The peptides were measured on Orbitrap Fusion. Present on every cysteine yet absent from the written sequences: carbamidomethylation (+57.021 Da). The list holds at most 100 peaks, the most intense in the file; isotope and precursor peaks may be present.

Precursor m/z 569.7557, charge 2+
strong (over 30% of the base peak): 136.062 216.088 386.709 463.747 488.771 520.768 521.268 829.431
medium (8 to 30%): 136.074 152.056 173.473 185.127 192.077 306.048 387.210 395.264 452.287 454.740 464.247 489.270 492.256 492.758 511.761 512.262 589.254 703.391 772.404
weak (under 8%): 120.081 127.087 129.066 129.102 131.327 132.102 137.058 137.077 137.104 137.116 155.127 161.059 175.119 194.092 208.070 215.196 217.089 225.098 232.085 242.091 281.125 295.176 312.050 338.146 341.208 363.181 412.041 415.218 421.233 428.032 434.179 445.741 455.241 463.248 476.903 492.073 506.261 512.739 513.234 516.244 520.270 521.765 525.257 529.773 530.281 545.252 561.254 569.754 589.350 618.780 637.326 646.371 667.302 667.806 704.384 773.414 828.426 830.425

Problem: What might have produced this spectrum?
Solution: GGPGS(+79.97)GGHGPLR(+10.01)
P(correct): 99%

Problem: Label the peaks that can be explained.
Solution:
parent-H3PO4(2+) 520.77
y10-H3PO4(2+) 463.75
y8-H3PO4(2+) 386.71
parent-H3PO4(2+) isotope 521.27
y9-H3PO4 829.43
y10-H3PO4(2+) isotope 464.25
y4 452.29
y11-H3PO4(2+) 492.26
y1 185.13
y7 703.39
y8-H3PO4 772.40
y8-H3PO4(2+) isotope 387.21
y11-H3PO4(2+) isotope 492.76
y3 395.26
b8-H3PO4 589.25
y10(2+) 512.74
y6 646.37
y5 589.35
y9-H3PO4(2+) 415.22
parent(2+) 569.75
y9-H3PO4 isotope 830.43
y7 isotope 704.38
parent-NH3(2+) 561.25
parent-H3PO4(2+) 2nd isotope 521.77
y10(2+) isotope 513.23
b5-H3PO4 338.15
b3-H2O 194.09
y8-H3PO4 isotope 773.41

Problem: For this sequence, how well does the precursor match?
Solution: Computed m/z 569.7551, giving +1.1 ppm error.